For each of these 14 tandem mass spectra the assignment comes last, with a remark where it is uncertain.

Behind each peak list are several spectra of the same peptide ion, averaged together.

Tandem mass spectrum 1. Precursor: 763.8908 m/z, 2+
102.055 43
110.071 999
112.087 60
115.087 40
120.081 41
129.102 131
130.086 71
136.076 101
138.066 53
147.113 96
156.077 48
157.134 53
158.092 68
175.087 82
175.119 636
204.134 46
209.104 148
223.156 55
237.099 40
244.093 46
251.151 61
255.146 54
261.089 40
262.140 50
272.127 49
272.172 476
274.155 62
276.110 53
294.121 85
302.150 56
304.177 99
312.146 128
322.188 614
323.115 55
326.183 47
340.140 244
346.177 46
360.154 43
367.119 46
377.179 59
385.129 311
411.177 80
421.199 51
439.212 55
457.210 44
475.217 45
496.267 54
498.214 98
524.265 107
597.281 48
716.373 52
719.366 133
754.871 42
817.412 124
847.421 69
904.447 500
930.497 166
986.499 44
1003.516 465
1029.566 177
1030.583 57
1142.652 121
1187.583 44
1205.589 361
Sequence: SC[+57.0215]HLVLTTGGTGPAR
Conf.: fairly high, 90%
Other possibilities: nothing close
Fragment annotation:
110.07,imm. H
112.09,imm. R-NH3
158.09,y1-NH3
175.12,y1
326.18,y3-NH3
367.12,b3-H2O
385.13,b3
411.18,int. C[+57.0215]HL
498.21,b4
597.28,b5
716.37,y8
817.41,y9
930.50,y10
1029.57,y11
1030.58,y11 isotope
1142.65,y12

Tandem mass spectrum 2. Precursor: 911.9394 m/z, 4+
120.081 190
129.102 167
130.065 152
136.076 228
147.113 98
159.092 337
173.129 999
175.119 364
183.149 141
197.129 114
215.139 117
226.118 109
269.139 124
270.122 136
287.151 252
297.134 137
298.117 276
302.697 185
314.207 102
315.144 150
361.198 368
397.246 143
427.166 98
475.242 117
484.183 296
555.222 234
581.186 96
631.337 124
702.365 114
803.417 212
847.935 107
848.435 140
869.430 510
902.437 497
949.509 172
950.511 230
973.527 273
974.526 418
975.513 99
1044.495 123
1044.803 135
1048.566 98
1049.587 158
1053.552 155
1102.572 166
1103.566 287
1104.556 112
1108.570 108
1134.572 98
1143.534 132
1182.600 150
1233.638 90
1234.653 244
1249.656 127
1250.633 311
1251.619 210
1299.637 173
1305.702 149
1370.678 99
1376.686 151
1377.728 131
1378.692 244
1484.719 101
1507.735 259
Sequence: SILTVAEEDWSKGETYTC[+57.0215]VVGHEALPHMVTER
Conf.: fairly high, 90%
Other possibilities: nothing close
Fragment annotation:
136.08,imm. Y
159.09,imm. W
173.13,a2
175.12,y1
314.21,b3
397.25,b4-H2O
869.43,y7
1044.50,y27^3+
1053.55,y9
1143.53,y20^2+
1182.60,y10
1376.69,y12

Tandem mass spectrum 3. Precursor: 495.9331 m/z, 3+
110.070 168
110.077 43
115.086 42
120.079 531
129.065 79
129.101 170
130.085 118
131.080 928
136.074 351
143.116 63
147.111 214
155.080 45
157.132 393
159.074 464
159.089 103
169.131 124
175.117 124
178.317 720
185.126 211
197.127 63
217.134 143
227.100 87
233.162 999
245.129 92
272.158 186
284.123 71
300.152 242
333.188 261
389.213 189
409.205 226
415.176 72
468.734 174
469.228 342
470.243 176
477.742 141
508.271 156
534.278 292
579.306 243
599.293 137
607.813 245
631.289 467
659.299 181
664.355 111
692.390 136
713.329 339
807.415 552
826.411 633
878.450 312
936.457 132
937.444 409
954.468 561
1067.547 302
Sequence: SALFIQLNEHWK
Conf.: high, 99%
Other possibilities: nothing close
Fragment annotation:
110.07,imm. H
120.08,imm. F
129.10,y1-H2O
130.09,y1-NH3
131.08,a2
147.11,y1
157.13,int. AL-CO
159.07,b2
159.09,imm. W
185.13,int. AL
272.16,b3
333.19,y2
389.21,int. FIQ
468.73,y7-H2O^2+
469.23,y7-NH3^2+
470.24,y3
477.74,y7^2+
534.28,y8^2+
599.29,y4
607.81,y9^2+
664.36,y10^2+
713.33,y5
826.41,y6
936.46,y7-H2O
937.44,y7-NH3
954.47,y7
1067.55,y8

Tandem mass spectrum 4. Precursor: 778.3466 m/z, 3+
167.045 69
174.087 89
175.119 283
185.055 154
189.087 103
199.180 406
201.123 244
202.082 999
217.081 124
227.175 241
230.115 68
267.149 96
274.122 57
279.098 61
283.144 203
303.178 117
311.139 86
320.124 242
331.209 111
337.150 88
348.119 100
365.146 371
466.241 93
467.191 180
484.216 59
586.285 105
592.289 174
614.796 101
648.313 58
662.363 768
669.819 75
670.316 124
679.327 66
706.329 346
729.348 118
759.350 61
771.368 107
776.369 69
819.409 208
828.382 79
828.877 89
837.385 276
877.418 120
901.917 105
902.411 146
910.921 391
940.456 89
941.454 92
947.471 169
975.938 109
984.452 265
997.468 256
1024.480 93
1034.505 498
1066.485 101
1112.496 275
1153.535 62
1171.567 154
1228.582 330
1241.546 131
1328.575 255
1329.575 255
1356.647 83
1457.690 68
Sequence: SN[+0.9840]YFFDTTQGHSQINGC[+57.0215]TVR
Conf.: high, 99%
Other possibilities: nothing close
Fragment annotation:
175.12,y1
185.06,b2-H2O
189.09,int. DT-CO
201.12,int. TV
217.08,int. DT
230.12,int. TQ
279.10,int. N[+0.9840]Y
283.14,int. YF-CO
311.14,int. YF
348.12,b3-H2O
466.24,int. HSQI
586.29,y10^2+
592.29,y5
614.80,y11^2+
669.82,y12-H2O^2+
670.32,y12-NH3^2+
706.33,y6
729.35,y13^2+
819.41,y7
828.38,y15-H2O^2+
828.88,y15-NH3^2+
837.39,y15^2+
901.92,y16-H2O^2+
902.41,y16-NH3^2+
910.92,y16^2+
947.47,y8
975.94,y17-NH3^2+
984.45,y17^2+
1034.51,y9
1171.57,y10
1228.58,y11
1356.65,y12
1457.69,y13

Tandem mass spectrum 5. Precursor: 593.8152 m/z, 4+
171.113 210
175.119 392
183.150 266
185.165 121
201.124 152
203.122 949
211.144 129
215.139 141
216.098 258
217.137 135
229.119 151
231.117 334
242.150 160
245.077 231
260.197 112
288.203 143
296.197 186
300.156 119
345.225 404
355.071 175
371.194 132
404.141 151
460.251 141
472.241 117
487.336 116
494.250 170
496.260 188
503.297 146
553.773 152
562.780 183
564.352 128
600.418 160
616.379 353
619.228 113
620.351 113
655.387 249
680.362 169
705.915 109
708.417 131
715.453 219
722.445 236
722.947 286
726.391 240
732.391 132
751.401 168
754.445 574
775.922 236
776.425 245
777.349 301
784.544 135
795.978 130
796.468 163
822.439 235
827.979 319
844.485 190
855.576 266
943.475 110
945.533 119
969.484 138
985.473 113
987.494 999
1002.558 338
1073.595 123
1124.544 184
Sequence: SQSSNDVFPTAM[+15.9949]HVAALLALRK
Conf.: fairly high, 90%
Other possibilities: nothing close
Fragment annotation:
216.10,b2
487.34,y4
503.30,y14^3+
600.42,y5
619.23,b6
655.39,y12^2+
705.92,y13^2+
722.45,y14-CH4SO^2+
722.95,y14-CH4SO^2+ isotope
754.45,y14^2+
784.54,y7
795.98,y15-CH4SO^2+
796.47,y15-CH4SO^2+ isotope
827.98,y15^2+
855.58,y8
943.48,b18^2+

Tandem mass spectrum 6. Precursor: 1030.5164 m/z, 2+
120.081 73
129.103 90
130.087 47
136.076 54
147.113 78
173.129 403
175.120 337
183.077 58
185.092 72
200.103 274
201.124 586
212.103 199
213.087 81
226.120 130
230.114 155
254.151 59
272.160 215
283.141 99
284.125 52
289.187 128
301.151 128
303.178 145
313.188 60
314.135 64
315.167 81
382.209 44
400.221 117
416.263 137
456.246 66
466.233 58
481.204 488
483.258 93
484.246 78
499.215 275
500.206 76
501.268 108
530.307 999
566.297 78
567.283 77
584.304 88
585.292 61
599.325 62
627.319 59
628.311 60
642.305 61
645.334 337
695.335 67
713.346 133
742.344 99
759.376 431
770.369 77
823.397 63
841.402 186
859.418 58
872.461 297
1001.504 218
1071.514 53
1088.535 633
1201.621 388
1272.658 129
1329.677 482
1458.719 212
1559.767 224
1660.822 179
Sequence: SLAQTTEGALSEINN[+0.9840]NLQR
Conf.: fairly high, 85%
Other possibilities: SLAQTTEGALSEINNN[+0.9840]LQR, very low, 10%
Fragment annotation under the best match:
173.13,a2
175.12,y1
200.10,int. AQ
201.12,b2
212.10,int. QT-H2O
230.11,int. QT
254.15,b3-H2O
272.16,b3
283.14,int. AQT-H2O
301.15,int. AQT
303.18,y2
313.19,int. LAQ
382.21,b4-H2O
400.22,b4
416.26,y3
483.26,b5-H2O
484.25,b5-NH3
501.27,b5
530.31,y4
584.30,b6-H2O
585.29,b6-NH3
628.31,y5-NH3
645.33,y5
713.35,b7-H2O
742.34,y6-NH3
759.38,y6
770.37,b8-H2O
841.40,b9-H2O
859.42,b9
872.46,y7
1001.50,y8
1071.51,y9-NH3
1088.54,y9
1201.62,y10
1272.66,y11
1329.68,y12
1458.72,y13
1559.77,y14
1660.82,y15

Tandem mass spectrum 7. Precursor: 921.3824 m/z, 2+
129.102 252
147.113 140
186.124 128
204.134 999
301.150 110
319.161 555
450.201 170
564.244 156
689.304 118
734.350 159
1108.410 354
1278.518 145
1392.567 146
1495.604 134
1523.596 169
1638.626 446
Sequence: SC[+57.0215]REGVC[+57.0215]GSDGLNMN[+0.9840]GK
Conf.: fairly high, 90%
Other possibilities: nothing close
Fragment annotation:
129.10,y1-H2O
147.11,y1
186.12,y2-H2O
204.13,y2
301.15,y3-H2O
319.16,y3
450.20,y4
564.24,y5
689.30,b6
734.35,y7
1108.41,b10
1278.52,b12
1392.57,b13
1495.60,a14
1523.60,b14
1638.63,b15

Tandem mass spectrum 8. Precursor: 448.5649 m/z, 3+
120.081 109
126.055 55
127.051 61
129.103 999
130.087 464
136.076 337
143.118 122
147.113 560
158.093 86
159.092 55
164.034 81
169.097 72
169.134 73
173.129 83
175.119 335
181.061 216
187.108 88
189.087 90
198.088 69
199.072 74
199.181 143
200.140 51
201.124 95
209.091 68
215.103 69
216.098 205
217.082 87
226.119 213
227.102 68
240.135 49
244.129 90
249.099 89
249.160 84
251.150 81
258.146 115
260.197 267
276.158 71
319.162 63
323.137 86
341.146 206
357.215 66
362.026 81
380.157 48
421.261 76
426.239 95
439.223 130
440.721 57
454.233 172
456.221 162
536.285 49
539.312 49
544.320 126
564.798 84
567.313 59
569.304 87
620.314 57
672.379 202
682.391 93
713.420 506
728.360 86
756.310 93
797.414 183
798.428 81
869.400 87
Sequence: SQGDDKPENILK
Conf.: high, 99%
Other possibilities: nothing close
Fragment annotation:
129.10,y1-H2O
130.09,y1-NH3
147.11,y1
198.09,b2-H2O
199.07,b2-NH3
216.10,b2
260.20,y2
323.14,int. PEN-H2O
341.15,int. PEN
357.22,y6^2+
421.26,y7^2+
454.23,int. PENI
536.29,y9^2+
564.80,y10^2+
567.31,int. PENIL
620.31,y11-NH3^2+
713.42,y6

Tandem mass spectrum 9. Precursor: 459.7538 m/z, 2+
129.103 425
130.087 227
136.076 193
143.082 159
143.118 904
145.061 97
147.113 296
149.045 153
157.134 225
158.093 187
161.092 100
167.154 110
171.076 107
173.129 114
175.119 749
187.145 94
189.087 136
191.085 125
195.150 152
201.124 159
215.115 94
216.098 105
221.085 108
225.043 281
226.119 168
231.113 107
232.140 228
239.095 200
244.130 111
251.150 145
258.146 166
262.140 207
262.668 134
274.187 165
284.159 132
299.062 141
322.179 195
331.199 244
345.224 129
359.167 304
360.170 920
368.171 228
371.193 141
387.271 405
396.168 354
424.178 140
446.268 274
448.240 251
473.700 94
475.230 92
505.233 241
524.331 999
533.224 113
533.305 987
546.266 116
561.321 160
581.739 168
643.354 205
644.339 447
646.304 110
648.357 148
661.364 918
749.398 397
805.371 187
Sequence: SGIQSTLGR
Conf.: high, 99%
Other possibilities: nothing close
Fragment annotation:
145.06,b2
158.09,y1-NH3
175.12,y1
215.12,y2-NH3
232.14,y2
258.15,b3
322.18,y6-H2O^2+
345.22,y3
446.27,y4
533.31,y5
643.35,y6-H2O
644.34,y6-NH3
661.36,y6

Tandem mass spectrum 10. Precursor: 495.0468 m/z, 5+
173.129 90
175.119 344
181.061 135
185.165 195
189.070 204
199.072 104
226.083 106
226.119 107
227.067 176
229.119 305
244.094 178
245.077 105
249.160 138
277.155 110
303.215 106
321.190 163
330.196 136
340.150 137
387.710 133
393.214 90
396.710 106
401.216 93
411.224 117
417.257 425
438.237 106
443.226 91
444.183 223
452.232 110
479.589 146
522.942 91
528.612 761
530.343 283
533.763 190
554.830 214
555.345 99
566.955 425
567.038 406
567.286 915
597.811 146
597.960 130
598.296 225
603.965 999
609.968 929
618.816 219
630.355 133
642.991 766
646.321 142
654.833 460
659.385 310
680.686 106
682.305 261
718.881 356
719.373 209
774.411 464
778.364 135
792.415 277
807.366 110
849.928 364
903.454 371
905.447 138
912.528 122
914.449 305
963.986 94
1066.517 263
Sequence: RGN[+0.9840]DYSILN[+0.9840]TVSENLTYKPER
Conf.: fairly high, 85%
Other possibilities: something else, very low, 15%
Fragment annotation:
175.12,y1
401.22,y3
444.18,b4
479.59,y12^3+
618.82,y10^2+
718.88,y12^2+
719.37,y12^2+ isotope
807.37,b7

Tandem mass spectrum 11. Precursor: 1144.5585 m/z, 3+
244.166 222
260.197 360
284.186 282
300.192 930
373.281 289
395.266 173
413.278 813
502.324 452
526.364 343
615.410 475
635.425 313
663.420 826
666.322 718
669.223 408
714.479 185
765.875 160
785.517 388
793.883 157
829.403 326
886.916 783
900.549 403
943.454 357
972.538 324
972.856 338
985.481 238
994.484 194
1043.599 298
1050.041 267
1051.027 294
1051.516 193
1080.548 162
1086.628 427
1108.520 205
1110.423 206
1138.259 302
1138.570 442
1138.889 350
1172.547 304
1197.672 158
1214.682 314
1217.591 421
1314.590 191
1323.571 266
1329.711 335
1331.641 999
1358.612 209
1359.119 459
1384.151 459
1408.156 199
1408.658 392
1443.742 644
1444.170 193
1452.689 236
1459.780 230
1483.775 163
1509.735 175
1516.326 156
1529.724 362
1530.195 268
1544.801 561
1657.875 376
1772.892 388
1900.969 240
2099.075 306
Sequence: SIVLLHPC[+57.0215]C[+57.0215]HNPTGADLTN[+0.9840]DQ[+0.9840]WDAVIEILK
Conf.: high, 98%
Other possibilities: nothing close
Fragment annotation:
260.20,y2
300.19,b3
373.28,y3
395.27,b4-H2O
413.28,b4
502.32,y4
526.36,b5
615.41,y5
635.43,a6
663.42,b6
666.32,b11^2+
669.22,int. PC[+57.0215]C[+57.0215]HN
714.48,y6
785.52,y7
793.88,b14^2+
829.40,b15^2+
886.92,b16^2+
900.55,y8
943.45,b17^2+
985.48,b18-NH3^2+
1051.03,y19^2+
1051.52,y19^2+ isotope
1080.55,b9
1086.63,y9
1138.57,precursor-H2O^3+
1138.89,precursor-NH3^3+
1217.59,b10
1331.64,b11
1529.72,b13
1530.20,b27^2+

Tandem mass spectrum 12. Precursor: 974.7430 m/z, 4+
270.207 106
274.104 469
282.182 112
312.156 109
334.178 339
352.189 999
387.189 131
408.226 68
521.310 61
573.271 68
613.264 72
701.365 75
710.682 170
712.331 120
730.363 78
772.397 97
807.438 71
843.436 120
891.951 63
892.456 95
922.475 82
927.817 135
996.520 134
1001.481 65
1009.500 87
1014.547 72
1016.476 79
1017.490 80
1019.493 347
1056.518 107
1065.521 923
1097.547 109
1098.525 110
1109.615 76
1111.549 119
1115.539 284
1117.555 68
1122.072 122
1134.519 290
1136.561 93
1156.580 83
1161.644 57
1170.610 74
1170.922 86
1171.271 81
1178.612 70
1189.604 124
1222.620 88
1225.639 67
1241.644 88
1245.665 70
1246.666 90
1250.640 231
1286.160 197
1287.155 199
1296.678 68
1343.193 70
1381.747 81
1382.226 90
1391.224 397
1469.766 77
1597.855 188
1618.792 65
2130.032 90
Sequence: SGELPVDNFGVPLAGSLIPWIDKQLDN[+0.9840]GQSREEWK
Conf.: fairly high, 90%
Other possibilities: nothing close
Fragment annotation:
274.10,b3
282.18,int. PLA
312.16,int. PVD
387.19,b4
573.27,y4-H2O
710.68,y17^3+
730.36,y5-NH3
927.82,y24^3+
1001.48,y8-H2O
1016.48,b10
1017.49,b10 isotope
1019.49,y8
1056.52,y17-H2O^2+
1065.52,y17^2+
1097.55,b11-H2O
1098.53,b11-NH3
1115.54,b11
1122.07,y18^2+
1134.52,y9
1170.61,y31^3+
1178.61,y19^2+
1241.64,y21-H2O^2+
1250.64,y21^2+
1286.16,y22^2+
1381.75,b26^2+
1382.23,y24-H2O^2+
1391.22,y24^2+
1618.79,y13
2130.03,y17

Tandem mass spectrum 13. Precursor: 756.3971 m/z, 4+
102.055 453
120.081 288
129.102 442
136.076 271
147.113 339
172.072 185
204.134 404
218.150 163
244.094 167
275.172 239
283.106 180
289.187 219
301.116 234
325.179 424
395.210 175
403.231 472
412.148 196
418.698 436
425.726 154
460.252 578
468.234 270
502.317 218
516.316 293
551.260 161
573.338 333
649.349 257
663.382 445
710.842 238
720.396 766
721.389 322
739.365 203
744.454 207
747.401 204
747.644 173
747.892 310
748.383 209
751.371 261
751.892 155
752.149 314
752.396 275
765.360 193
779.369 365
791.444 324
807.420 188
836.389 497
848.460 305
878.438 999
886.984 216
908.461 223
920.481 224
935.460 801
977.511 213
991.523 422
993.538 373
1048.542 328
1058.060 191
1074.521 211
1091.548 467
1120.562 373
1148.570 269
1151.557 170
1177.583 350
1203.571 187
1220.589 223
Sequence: RVVFM[+15.9949]ASTEGGVEIEKVAEETPHLIHK
Conf.: fairly high, 90%
Other possibilities: nothing close
Fragment annotation:
102.06,imm. E
120.08,b2-NH3^2+
129.10,y1-H2O
147.11,y1
244.09,int. EGG
325.18,b5^2+
395.21,b7-H2O^2+
502.32,b4
649.35,b5
720.40,b6
721.39,b6 isotope
744.45,y6
751.89,precursor-H2O^4+
752.15,precursor-NH3^4+
752.40,precursor-NH3^4+ isotope
807.42,b7
886.98,y15^2+
908.46,b8
993.54,y18^2+
1058.06,y19^2+
1151.56,b11

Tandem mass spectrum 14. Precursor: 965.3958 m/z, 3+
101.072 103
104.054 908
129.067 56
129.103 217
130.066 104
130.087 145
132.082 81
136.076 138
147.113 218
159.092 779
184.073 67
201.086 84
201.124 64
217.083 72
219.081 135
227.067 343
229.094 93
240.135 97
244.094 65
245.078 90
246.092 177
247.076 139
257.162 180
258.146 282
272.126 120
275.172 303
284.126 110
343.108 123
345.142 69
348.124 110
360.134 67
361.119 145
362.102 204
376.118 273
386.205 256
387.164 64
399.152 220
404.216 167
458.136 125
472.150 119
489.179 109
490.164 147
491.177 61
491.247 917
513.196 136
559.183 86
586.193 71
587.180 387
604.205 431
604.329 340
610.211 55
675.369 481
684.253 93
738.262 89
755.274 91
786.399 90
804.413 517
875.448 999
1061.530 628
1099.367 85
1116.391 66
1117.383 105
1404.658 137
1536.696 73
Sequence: [+42.0106]-SDMNNPADDNN[+0.9840]GAMDDLWAEALSEQK
Conf.: medium, 70%
Other possibilities: [+42.0106]-SDMNNPADDN[+0.9840]NGAMDDLWAEALSEQK, very low, 25%
Fragment annotation under the best match:
101.07,imm. Q
104.05,imm. M
129.07,int. GA
129.10,y1-H2O
130.09,y1-NH3
147.11,y1
159.09,imm. W
201.09,int. AE
201.12,int. LS
217.08,a2
219.08,int. DM-CO
227.07,b2-H2O
229.09,int. NN
244.09,int. N[+0.9840]GA
245.08,b2
246.09,int. MN
247.08,int. DM
257.16,y2-H2O
258.15,y2-NH3
272.13,int. AEA
275.17,y2
284.13,int. PAD
345.14,int. SEQ
348.12,a3
360.13,int. MNN
361.12,int. DMN
362.10,int. MDD
376.12,b3
386.21,y3-H2O
387.16,int. WAE
399.15,int. PADD
404.22,y3
472.15,b4-H2O
490.16,b4
491.25,y4
513.20,int. PADDN
586.19,b5-H2O
587.18,b5-NH3
604.21,b5
604.33,y5
675.37,y6
755.27,b7-NH3
786.40,y7-H2O
804.41,y7
875.45,y8
1061.53,y9
1099.37,b10-NH3
1116.39,b10
1404.66,y12

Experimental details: Sample from Escherichia coli. For these spectra the fragmentation method was HCD.